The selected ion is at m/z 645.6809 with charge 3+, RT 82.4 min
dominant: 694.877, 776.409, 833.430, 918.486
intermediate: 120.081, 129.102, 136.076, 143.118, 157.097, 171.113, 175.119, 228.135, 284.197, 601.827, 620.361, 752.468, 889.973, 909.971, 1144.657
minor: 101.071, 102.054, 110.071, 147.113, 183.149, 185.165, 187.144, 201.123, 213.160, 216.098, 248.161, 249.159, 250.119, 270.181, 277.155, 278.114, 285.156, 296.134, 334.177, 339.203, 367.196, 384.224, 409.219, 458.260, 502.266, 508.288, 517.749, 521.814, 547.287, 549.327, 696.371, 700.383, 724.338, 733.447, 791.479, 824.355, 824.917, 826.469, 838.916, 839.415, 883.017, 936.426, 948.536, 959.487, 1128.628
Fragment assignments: 694.877 -> y12(2+), 833.430 -> y14(2+), 776.409 -> y13(2+), 918.486 -> y16(2+), 136.076 -> immonium Y, 120.081 -> immonium F, 157.097 -> b2, 175.119 -> y1, 129.102 -> a2, 228.135 -> LN internal, 889.973 -> y15(2+), 601.827 -> y10(2+), 909.971 -> y16-NH3(2+), 824.917 -> y14-NH3(2+), 285.156 -> GLN internal, 270.181 -> b3, 250.119 -> NY-CO internal, 384.224 -> b4, 367.196 -> b4-NH3, 547.287 -> b5, 278.114 -> NY internal, 521.814 -> y9(2+)
Leading candidate: VGLNYVSC[Carbamidomethyl]SPFRVPIAR, 0.99
Mods: carbamidomethylation on C8; Formula: C87H139N25O23S; Calculated monoisotopic mass: 1934.0196 Da; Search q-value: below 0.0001; Measured neutral mass: 1934.021 Da; Residues whose order the peaks leave open: V6-S7, S9-A16
Likely co-fragmented peptide: VALVTGHIPVSQIASTITK (3+), giving 147.113 -> y1, 171.113 -> b2, 248.161 -> y2, 284.197 -> b3, 549.327 -> y5, 620.361 -> y6, 733.447 -> y7, 791.479 -> b8, 948.536 -> y9, 1144.657 -> y11

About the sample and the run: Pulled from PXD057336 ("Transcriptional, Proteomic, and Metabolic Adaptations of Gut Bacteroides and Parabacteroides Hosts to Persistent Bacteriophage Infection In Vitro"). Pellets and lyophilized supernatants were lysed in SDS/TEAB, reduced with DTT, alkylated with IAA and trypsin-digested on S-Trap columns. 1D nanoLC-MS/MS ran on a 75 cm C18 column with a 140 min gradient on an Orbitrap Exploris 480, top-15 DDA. Protease for the digest: trypsin. The instrument in this experiment was Orbitrap Exploris 480; ions were fragmented by HCD.